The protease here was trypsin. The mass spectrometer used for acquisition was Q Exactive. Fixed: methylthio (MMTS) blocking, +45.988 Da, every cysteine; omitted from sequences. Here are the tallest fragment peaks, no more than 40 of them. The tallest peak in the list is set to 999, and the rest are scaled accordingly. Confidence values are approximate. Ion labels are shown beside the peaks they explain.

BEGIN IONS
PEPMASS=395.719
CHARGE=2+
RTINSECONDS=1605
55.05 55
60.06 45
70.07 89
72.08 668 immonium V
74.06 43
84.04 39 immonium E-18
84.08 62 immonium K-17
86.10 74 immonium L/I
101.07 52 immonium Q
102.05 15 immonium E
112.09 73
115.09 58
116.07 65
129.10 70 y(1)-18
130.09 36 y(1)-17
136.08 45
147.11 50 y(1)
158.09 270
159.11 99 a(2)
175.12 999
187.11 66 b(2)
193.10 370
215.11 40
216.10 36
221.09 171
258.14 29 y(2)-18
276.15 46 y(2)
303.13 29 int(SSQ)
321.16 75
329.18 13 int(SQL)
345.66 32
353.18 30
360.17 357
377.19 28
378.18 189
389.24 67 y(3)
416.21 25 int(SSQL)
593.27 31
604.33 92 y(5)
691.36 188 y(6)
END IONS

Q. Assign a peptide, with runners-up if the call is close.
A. VSSQLEK (99%)

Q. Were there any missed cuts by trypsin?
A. It has none.